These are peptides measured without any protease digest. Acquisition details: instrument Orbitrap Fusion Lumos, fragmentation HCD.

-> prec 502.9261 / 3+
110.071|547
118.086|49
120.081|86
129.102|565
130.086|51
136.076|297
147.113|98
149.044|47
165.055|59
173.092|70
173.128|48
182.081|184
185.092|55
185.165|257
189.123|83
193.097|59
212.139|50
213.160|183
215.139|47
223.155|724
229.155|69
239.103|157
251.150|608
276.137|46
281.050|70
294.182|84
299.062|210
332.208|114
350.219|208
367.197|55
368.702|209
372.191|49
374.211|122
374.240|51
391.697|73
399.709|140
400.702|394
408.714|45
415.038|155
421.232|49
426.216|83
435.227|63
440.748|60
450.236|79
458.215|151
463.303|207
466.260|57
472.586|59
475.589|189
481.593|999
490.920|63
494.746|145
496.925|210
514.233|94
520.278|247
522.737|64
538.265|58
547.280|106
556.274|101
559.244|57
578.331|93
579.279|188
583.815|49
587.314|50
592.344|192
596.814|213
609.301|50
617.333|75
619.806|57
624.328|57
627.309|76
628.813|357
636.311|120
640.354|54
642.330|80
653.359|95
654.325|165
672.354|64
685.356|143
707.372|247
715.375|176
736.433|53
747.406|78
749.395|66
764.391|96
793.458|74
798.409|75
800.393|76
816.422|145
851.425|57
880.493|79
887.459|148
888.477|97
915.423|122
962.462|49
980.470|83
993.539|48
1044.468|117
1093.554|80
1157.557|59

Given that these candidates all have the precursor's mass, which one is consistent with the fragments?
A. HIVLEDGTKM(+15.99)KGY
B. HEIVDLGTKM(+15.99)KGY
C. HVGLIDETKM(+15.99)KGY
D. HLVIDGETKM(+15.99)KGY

A

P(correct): 99%
What each peak is: 481.593 -> prec-CH4SO+++ | 223.155 -> a2 | 251.150 -> b2 | 110.071 -> immonium H | 400.702 -> y7++ | 628.813 -> y11++ | 136.076 -> immonium Y | 185.165 -> int IV-CO | 707.372 -> b6 | 596.814 -> y11-CH4SO++ | 496.925 -> prec-H2O+++ | 368.702 -> y7-CH4SO++ | 350.219 -> b3 | 463.303 -> b4 | 592.344 -> b5 | 579.279 -> y10++ | 182.081 -> y1 | 213.160 -> int IV | 239.103 -> y2 | 458.215 -> y8++ | 685.356 -> y12++ | 915.423 -> y8 | 1044.468 -> y9 | 332.208 -> b3-H2O | 547.280 -> y10-CH4SO++ | 764.391 -> b7 | 653.359 -> y12-CH4SO++ | 514.233 -> y4 | 578.331 -> y5-CH4SO | 980.470 -> y9-CH4SO | 426.216 -> y8-CH4SO++ | 642.330 -> y5 | 1093.554 -> y10-CH4SO | 450.236 -> y4-CH4SO | 800.393 -> y7 | 391.697 -> y7-H2O++ | 522.737 -> y9++ | 1157.557 -> y10 | 851.425 -> y8-CH4SO | 619.806 -> y11-H2O++ | 367.197 -> y3 | 372.191 -> y6++ | 993.539 -> b9 | 276.137 -> int KM(+15.99)